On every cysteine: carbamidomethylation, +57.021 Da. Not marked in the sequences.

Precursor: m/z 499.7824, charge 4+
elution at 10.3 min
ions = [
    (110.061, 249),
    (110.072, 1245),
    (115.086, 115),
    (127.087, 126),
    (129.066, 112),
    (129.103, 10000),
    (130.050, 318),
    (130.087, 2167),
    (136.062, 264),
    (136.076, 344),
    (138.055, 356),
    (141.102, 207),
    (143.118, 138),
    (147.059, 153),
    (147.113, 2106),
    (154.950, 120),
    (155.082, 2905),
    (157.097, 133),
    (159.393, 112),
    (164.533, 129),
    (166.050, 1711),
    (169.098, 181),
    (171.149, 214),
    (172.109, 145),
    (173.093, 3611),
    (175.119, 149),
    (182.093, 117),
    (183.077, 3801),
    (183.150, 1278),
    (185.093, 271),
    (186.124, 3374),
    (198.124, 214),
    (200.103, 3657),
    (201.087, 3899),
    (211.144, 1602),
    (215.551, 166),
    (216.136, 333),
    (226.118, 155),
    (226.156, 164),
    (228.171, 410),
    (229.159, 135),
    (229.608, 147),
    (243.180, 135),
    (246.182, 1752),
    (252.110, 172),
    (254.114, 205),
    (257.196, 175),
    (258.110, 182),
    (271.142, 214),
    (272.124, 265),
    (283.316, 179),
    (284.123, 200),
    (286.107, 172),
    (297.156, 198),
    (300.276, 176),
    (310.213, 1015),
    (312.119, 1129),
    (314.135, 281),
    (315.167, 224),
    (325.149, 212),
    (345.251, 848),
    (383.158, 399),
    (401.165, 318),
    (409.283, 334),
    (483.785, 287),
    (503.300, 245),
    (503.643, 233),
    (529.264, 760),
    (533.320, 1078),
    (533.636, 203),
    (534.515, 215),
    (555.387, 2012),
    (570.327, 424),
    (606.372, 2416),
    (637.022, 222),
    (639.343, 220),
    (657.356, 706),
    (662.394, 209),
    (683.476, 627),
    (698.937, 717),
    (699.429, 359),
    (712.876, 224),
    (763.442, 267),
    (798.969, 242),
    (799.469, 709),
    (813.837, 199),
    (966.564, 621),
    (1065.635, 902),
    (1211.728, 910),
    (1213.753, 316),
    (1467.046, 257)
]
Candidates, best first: {"AQAEAEGKPSESKKPIVVK": "99%"}
Mods: none
Formula: C87H150N24O29
Matched intensity: 52%
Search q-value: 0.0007
Order not shown by the fragments: A1-Q2, A5-E6, G7-K8, P9-K13, P15-I16
Peak identities:
129.10: y1-H2O
130.09: y1-NH3
147.11: y1
172.11: a2
182.09: b2-H2O
183.08: b2-NH3
200.10: b2
228.17: y2-H2O
246.18: y2
254.11: b3-NH3
258.11: internal AEG
271.14: b3
272.12: internal AEA
297.16: internal EGK-H2O
310.21: internal PIV
314.14: internal PSE
315.17: internal EGK
345.25: y3
383.16: b4-NH3
401.17: internal AEAE
409.28: internal PIVV
529.26: internal PSESK
555.39: y5
606.37: y11++
657.36: internal PSESKK
683.48: y6
698.94: y13++
798.97: y15++
1211.73: y11

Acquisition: Source species: Arabidopsis thaliana. Conditions of this sample: material: seedlings, 3 days old; strain: Col-0; genotype: pACTIN2::FLAG-eL18y transgenic; extract: anti-FLAG immunoprecipitate; method: in-gel digest, nanoLC-MS/MS Q Exactive. enzyme=trypsin. Fragmentation type: HCD.